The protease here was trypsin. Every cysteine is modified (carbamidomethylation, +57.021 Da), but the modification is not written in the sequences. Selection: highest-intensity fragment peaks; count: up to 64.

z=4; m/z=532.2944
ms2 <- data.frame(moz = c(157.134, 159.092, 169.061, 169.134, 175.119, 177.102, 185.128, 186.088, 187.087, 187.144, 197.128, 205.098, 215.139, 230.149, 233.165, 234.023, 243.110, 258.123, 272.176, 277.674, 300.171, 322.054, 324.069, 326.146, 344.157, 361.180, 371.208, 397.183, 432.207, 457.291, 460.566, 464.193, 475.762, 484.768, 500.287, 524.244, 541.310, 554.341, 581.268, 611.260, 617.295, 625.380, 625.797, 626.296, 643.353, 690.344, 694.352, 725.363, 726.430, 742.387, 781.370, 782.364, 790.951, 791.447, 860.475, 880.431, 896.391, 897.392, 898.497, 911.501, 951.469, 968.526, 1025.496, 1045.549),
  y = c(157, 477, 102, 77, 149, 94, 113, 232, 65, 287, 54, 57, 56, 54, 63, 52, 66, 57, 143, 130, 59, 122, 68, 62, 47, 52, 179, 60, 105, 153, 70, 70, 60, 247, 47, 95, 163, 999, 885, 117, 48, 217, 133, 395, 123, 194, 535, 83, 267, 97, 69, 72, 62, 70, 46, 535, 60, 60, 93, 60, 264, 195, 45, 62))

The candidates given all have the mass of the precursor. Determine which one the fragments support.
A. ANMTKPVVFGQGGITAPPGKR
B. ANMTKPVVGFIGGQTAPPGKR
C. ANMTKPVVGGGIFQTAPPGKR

B: ANMTKPVVGFIGGQTAPPGKR.

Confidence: confident, 99%
Assigned peaks:
b2-17: 169.061
y1: 175.119
b2: 186.088
GGQ internal: 243.110
y5^2: 277.674
GGQT internal: 344.157
y4: 457.291
y10-18^2: 475.762
y10^2: 484.768
PVVGF internal: 500.287
y11^2: 541.310
y5: 554.341
y6: 625.380
b6-17: 626.296
y13^2: 643.353
b7-17: 725.363
y7: 726.430
b7: 742.387
y16^2: 790.951
y16^2 M+1: 791.447
y9: 911.501
y10: 968.526
b10: 1045.549
Likely interfering peptide: TLKPEKDGLFCER (3+), giving b2 215.139, y3 464.193, y4 611.260, y6 781.370, y7 896.391